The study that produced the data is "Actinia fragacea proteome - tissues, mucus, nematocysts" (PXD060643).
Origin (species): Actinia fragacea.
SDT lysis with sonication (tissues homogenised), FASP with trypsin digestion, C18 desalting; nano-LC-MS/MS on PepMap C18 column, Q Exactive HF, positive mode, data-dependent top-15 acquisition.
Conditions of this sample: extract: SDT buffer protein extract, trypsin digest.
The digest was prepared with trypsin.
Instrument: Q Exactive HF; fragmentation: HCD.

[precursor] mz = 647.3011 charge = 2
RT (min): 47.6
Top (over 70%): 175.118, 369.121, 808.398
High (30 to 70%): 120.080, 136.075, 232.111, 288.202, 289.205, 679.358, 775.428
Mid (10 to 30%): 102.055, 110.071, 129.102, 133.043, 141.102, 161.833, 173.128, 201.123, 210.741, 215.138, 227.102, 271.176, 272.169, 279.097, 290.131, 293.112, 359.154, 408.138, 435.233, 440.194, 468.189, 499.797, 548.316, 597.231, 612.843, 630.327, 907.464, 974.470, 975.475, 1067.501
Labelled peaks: 102.06 -> a1 | 133.04 -> imm(C(cam)) | 136.08 -> imm(Y) | 175.12 -> y1 | 227.10 -> b2 | 272.17 -> y2 | 369.12 -> b3-H2O | 435.23 -> y3 | 468.19 -> b4-H2O | 548.32 -> y4 | 597.23 -> b5-H2O | 679.36 -> y5 | 808.40 -> y6 | 907.46 -> y7 | 1067.50 -> y8
First choice: EPC[Carbamidomethyl]VEMLYPR, 99%
PTMs: carbamidomethylation on C3; Elemental formula: C56H88N14O17S2; Monoisotopic mass: 1292.5893 Da; Intensity explained: 50%; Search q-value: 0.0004